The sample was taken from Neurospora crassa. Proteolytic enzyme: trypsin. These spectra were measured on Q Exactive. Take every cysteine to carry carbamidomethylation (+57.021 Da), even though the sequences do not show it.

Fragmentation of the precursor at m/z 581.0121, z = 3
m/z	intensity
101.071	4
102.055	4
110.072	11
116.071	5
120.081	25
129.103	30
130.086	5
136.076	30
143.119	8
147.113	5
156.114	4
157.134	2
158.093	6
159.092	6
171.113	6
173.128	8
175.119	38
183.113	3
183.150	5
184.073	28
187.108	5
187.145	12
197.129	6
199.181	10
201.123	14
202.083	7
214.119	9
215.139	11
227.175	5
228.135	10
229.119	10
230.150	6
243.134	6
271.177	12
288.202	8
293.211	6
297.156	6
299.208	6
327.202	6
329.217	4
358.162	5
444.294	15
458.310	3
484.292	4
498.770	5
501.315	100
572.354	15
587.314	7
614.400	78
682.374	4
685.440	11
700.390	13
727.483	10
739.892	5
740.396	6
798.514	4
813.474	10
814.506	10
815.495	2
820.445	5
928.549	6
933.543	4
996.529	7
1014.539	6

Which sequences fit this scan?
TKVEELLNSLIGGVLR, probability 99%

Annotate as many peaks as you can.
501.32 (y5), 614.40 (y6), 175.12 (y1), 184.07 (internal NS-H2O), 444.29 (y4), 201.12 (internal SL), 700.39 (b6), 271.18 (y2-NH3), 215.14 (internal EL-CO), 814.51 (y8), 199.18 (internal LL-CO), 813.47 (b7), 229.12 (internal VE), 727.48 (y7), 228.14 (internal LN), 214.12 (internal GGV), 173.13 (internal SL-CO), 143.12 (internal IG-CO), 288.20 (y2), 587.31 (b5), 996.53 (b9-H2O), 202.08 (internal NS), 243.13 (internal EL), 158.09 (y1-NH3), 928.55 (y9), 171.11 (internal IG), 1014.54 (b9), 230.15 (b2), 327.20 (internal IGGV), 498.77 (b9-H2O 2+), 227.18 (internal LL), 358.16 (internal VEE), 102.06 (Imm-E), 682.37 (b6-H2O), 329.22 (b3), 484.29 (y5-NH3), 183.11 (internal SL-H2O)

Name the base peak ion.
m/z 501.315 is due to y5, that is, the last 5 residues (GGVLR), charge 1+.

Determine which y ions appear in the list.
y1, y2, y4, y5, y6, y7, y8 and y9.

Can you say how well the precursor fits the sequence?
The error is 0.0 ppm relative to the theoretical m/z of 581.0121.

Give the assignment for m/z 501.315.
For m/z 501.315, the assignment is y5: the last 5 residues (GGVLR), charge 1+.